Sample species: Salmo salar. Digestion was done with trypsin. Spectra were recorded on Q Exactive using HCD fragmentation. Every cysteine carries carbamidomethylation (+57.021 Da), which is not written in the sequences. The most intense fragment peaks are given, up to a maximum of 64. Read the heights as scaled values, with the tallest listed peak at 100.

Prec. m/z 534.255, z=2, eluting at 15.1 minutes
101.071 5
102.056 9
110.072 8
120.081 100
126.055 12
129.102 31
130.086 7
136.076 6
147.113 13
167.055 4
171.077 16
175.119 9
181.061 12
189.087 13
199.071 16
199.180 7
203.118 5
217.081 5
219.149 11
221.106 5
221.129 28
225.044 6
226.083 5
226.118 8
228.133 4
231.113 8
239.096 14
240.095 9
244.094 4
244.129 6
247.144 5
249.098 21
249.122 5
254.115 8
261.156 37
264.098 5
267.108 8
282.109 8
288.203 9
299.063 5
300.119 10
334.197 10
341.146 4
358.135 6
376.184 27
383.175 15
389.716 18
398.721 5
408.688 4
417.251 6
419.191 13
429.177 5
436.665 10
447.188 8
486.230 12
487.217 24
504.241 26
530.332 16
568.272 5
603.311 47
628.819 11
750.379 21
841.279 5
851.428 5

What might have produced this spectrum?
{"ESTFVQDNK": 0.99}

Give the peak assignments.
101.071 is Q immonium; 102.056 is a1; 120.081 is F immonium; 129.102 is y1-H2O; 130.086 is y1-NH3; 147.113 is y1; 189.087 is a2; 199.071 is b2-H2O; 217.081 is b2; 219.149 is int(FV-CO); 221.129 is int(TF-CO); 228.133 is int(VQ); 231.113 is int(TF-H2O); 244.094 is int(QD); 244.129 is y2-NH3; 247.144 is int(FV); 249.122 is int(TF); 261.156 is y2; 300.119 is b3-H2O; 358.135 is int(QDN); 376.184 is y3; 447.188 is b4-H2O; 486.230 is y4-H2O; 487.217 is y4-NH3; 504.241 is y4; 603.311 is y5; 750.379 is y6; 851.428 is y7

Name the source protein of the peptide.
Cadherin-1 (LOC106587268, A0A1S3PUT7), residues 556 to 564; it is shared, with other genes numbering 2.